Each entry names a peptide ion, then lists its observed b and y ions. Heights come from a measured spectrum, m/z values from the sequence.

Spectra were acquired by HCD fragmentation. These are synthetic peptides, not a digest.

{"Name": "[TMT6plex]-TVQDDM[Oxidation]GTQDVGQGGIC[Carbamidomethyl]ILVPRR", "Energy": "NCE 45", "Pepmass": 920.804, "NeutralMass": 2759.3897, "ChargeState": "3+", "msms": [[175.119, 82, "y1"], [214.640, 4, "y3^2"], [320.716, 2, "y5^2"], [331.220, 62, "y2"], [428.273, 22, "y3"], [430.286, 55, "b2"], [457.274, 4, "y7^2"], [527.341, 6, "y4"], [542.326, 3, "y9^2"], [558.345, 38, "b3"], [570.837, 3, "y10^2"], [640.425, 6, "y5"], [663.377, 6, "y12^2"], [673.372, 51, "b4"], [712.911, 18, "y13^2"], [753.509, 3, "y6"], [788.399, 100, "b5"], [834.454, 3, "y15^2"], [913.540, 8, "y7"], [935.434, 4, "b6"], [992.456, 3, "b7"], [1083.646, 2, "y9"], [1140.667, 6, "y10"], [1268.726, 8, "y11"], [1325.747, 4, "y12"], [1424.815, 2, "y13"]]}

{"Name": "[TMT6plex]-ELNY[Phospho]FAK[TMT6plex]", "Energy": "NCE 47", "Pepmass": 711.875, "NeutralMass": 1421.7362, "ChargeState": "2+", "msms": [[359.213, 100, "b1"], [376.276, 55, "y1"], [447.313, 25, "y2"], [472.297, 25, "b2"], [586.340, 48, "b3"], [594.381, 14, "y3"], [829.369, 10, "b4"], [837.411, 2, "y4"], [951.454, 3, "y5"], [976.438, 3, "b5"], [1047.475, 2, "b6"]]}

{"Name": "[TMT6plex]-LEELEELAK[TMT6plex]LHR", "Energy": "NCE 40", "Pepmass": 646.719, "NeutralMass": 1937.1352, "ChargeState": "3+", "msms": [[175.119, 100, "y1"], [312.178, 8, "y2"], [343.254, 34, "b1"], [391.764, 2, "y4^2"], [425.262, 7, "y3"], [427.282, 3, "y5^2"], [472.297, 26, "b2"], [483.824, 12, "y6^2"], [548.345, 9, "y7^2"], [601.339, 33, "b3"], [612.867, 4, "y8^2"], [669.409, 6, "y9^2"], [714.424, 18, "b4"], [733.930, 4, "y10^2"], [757.448, 21, "b9^2"], [782.520, 4, "y4"], [798.451, 10, "y11^2"], [813.990, 12, "b10^2"], [843.466, 26, "b5"], [853.557, 9, "y5"], [882.519, 15, "b11^2"], [966.641, 5, "y6"], [972.509, 25, "b6"], [1085.593, 8, "b7"], [1095.684, 8, "y7"], [1156.630, 8, "b8"], [1224.726, 10, "y8"], [1337.810, 6, "y9"]]}

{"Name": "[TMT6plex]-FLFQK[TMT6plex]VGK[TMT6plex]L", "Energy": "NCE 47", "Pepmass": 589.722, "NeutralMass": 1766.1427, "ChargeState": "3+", "msms": [[132.102, 3, "y1"], [377.239, 100, "b1"], [489.360, 10, "y2"], [490.323, 55, "b2"], [501.857, 3, "y5^2"], [546.381, 45, "y3"], [561.857, 10, "b5^2"], [565.887, 2, "y6^2"], [611.392, 2, "b6^2"], [637.391, 27, "b3"], [639.421, 10, "y7^2"], [645.450, 25, "y4"], [695.963, 3, "y8^2"], [765.450, 19, "b4"], [1002.708, 2, "y5"], [1122.708, 5, "b5"]]}

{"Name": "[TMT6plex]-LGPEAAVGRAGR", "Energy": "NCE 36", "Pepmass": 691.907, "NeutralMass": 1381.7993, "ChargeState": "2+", "msms": [[175.119, 78, "y1"], [232.140, 7, "y2"], [303.178, 23, "y3"], [343.254, 100, "b1"], [379.225, 3, "y8^2"], [400.276, 53, "b2"], [459.279, 7, "y4"], [492.273, 7, "y10^2"], [516.300, 8, "y5"], [520.783, 17, "y11^2"], [540.822, 20, "b9^2"], [576.340, 5, "b10^2"], [604.851, 32, "b11^2"], [615.369, 9, "y6"], [626.371, 51, "b4"], [686.406, 13, "y7"], [697.408, 30, "b5"], [757.443, 35, "y8"], [768.445, 37, "b6"], [867.514, 25, "b7"], [924.535, 7, "b8"], [983.538, 26, "y10"], [1040.560, 65, "y11"], [1080.636, 7, "b9"], [1208.695, 43, "b11"]]}

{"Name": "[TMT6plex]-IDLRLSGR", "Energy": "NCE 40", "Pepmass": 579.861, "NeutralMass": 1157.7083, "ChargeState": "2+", "msms": [[175.119, 47, "y1"], [232.140, 5, "y2"], [319.172, 8, "y3"], [343.254, 22, "b1"], [351.224, 56, "y6^2"], [364.237, 14, "b4^2"], [420.779, 2, "b5^2"], [432.257, 17, "y4"], [458.281, 100, "b2"], [464.295, 4, "b6^2"], [492.806, 14, "b7^2"], [701.442, 27, "y6"], [727.466, 4, "b4"], [816.469, 6, "y7"]]}

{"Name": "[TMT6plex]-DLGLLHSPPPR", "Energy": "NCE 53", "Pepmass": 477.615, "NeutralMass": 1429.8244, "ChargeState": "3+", "msms": [[175.119, 30, "y1"], [272.172, 15, "y2"], [345.197, 70, "b1"], [369.224, 22, "y3"], [458.281, 32, "b2"], [466.277, 20, "y4"], [515.303, 100, "b3"], [553.309, 9, "y5"], [628.387, 21, "b4"], [741.471, 2, "b5"]]}

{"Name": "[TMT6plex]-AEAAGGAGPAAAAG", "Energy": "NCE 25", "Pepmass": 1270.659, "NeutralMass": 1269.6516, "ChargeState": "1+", "msms": [[301.207, 4, "b1"], [430.250, 19, "b2"], [457.241, 8, "y6"], [501.287, 23, "b3"], [514.262, 9, "y7"], [572.324, 52, "b4"], [585.299, 3, "y8"], [629.346, 28, "b5"], [642.321, 4, "y9"], [686.367, 30, "b6"], [699.342, 10, "y10"], [757.404, 100, "b7"], [770.379, 8, "y11"], [814.426, 74, "b8"], [841.416, 6, "y12"], [911.478, 4, "b9"], [970.459, 6, "y13"], [982.516, 50, "b10"], [1053.553, 89, "b11"], [1124.590, 91, "b12"], [1195.627, 73, "b13"]]}

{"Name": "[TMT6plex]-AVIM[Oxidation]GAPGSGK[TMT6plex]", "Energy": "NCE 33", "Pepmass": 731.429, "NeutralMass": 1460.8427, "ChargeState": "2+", "msms": [[301.207, 34, "b1"], [337.705, 2, "y5^2"], [376.276, 8, "y1"], [400.276, 52, "b2"], [433.297, 9, "y2"], [513.360, 42, "b3"], [520.329, 4, "y3"], [577.351, 4, "y4"], [660.395, 9, "b4"], [674.403, 100, "y5"], [717.417, 8, "b5"], [745.441, 10, "y6"], [788.454, 23, "b6"], [802.462, 32, "y7"], [885.507, 36, "b7"], [949.497, 12, "y8"], [1029.560, 2, "b9"], [1062.582, 10, "y9"], [1161.650, 7, "y10"]]}

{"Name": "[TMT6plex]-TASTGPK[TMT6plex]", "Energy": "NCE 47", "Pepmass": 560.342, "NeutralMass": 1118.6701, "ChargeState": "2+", "msms": [[331.218, 78, "b1"], [376.276, 81, "y1"], [402.255, 49, "b2"], [473.328, 100, "y2"], [489.287, 61, "b3"], [530.350, 89, "y3"], [590.335, 36, "b4"], [631.398, 40, "y4"], [647.356, 62, "b5"], [718.430, 32, "y5"], [789.467, 35, "y6"]]}

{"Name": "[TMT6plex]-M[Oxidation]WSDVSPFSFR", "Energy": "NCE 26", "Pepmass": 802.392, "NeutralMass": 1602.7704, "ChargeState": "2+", "msms": [[175.119, 13, "y1"], [377.206, 21, "b1"], [409.219, 3, "y3"], [563.285, 8, "b2"], [650.317, 3, "b3"], [653.341, 9, "y5"], [740.373, 9, "y6"], [765.344, 68, "b4"], [839.441, 100, "y7"], [864.412, 12, "b5"], [951.444, 23, "b6"], [954.468, 6, "y8"], [1041.500, 13, "y9"], [1195.566, 4, "b8"], [1227.579, 23, "y10"], [1282.598, 4, "b9"]]}

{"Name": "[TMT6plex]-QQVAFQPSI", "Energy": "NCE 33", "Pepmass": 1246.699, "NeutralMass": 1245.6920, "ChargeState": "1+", "msms": [[219.134, 3, "y2"], [316.187, 9, "y3"], [358.229, 28, "b1"], [444.245, 1, "y4"], [486.287, 63, "b2"], [585.356, 73, "b3"], [656.393, 93, "b4"], [803.461, 77, "b5"], [931.520, 100, "b6"], [1115.605, 4, "b8"]]}

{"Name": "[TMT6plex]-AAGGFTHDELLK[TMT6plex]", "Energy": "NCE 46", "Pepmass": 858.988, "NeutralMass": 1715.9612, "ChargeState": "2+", "msms": [[301.207, 100, "b1"], [372.244, 39, "b2"], [376.276, 61, "y1"], [429.266, 36, "b3"], [486.287, 62, "b4"], [489.360, 24, "y2"], [493.748, 16, "b8^2"], [602.444, 13, "y3"], [633.356, 55, "b5"], [731.486, 8, "y4"], [734.403, 38, "b6"], [846.513, 8, "y5"], [871.462, 5, "b7"], [986.489, 36, "b8"], [1115.532, 10, "b9"]]}

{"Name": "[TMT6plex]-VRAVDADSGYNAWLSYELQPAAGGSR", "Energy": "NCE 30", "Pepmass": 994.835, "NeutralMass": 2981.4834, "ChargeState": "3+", "msms": [[175.119, 3, "y1"], [308.164, 3, "y7^2"], [319.172, 2, "y3"], [329.239, 1, "b1"], [376.194, 9, "y4"], [385.740, 11, "b5^2"], [447.231, 7, "y5"], [478.772, 21, "b7^2"], [485.340, 1, "b2"], [518.268, 5, "y6"], [522.288, 1, "b8^2"], [550.799, 5, "b9^2"], [615.321, 82, "y7"], [632.330, 13, "b10^2"], [655.445, 2, "b4"], [689.352, 54, "b11^2"], [724.870, 100, "b12^2"], [743.379, 27, "y8"], [770.472, 11, "b5"], [817.910, 51, "b13^2"], [841.509, 1, "b6"], [856.464, 30, "y9"], [874.452, 39, "b14^2"], [917.968, 22, "b15^2"], [956.536, 11, "b7"], [999.500, 5, "b16^2"], [1043.568, 2, "b8"], [1064.021, 31, "b17^2"], [1100.590, 5, "b9"], [1120.563, 14, "b18^2"], [1148.569, 30, "y11"], [1184.592, 17, "b19^2"], [1235.601, 80, "y12"], [1263.653, 6, "b10"], [1268.637, 1, "b21^2"], [1348.686, 40, "y13"], [1377.696, 7, "b11"], [1448.733, 22, "b12"], [1534.765, 11, "y14"], [1605.802, 3, "y15"], [1634.812, 6, "b13"], [1719.845, 2, "y16"], [1747.896, 3, "b14"]]}